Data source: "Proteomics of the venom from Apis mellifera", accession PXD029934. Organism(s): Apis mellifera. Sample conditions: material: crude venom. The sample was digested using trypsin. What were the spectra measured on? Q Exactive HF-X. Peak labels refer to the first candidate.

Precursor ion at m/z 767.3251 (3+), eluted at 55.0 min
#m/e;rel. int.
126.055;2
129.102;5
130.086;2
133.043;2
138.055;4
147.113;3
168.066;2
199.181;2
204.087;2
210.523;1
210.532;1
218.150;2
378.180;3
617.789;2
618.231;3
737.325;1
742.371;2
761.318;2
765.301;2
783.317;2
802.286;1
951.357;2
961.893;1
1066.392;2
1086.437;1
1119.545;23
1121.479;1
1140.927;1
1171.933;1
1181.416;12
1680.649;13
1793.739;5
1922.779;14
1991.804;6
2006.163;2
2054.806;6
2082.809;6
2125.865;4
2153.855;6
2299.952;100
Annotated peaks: {"y1": 147.113, "y2": 218.150, "y3": 378.180, "y9": 1119.545, "y10^2+": 617.789, "b4": 618.231, "b5": 765.301, "b7": 951.357, "b8": 1066.392, "b9": 1181.416, "b12^2+": 783.317, "b13": 1680.649, "b14": 1793.739, "b15": 1922.779, "b15^2+": 961.893, "b16": 2082.809, "b17": 2153.855, "y1-H2O": 129.102, "y1-NH3": 130.086, "a16": 2054.806, "a17": 2125.865, "prec-H2O^3+": 761.318, "prec": 2299.952, "C(cam) immonium": 133.043}
Interpretation: [+57.0215]-RC[+57.0215]EDFADDDIRDDIEC[+57.0215]AK
Confidence in the match: 40%
Other contenders: RC[+57.0215]E[+57.0215]DFADDDIRDDIEC[+57.0215]AK 15%; RC[+57.0215]ED[+57.0215]FADDDIRDDIEC[+57.0215]AK 15%
These differ only in where the modification sits.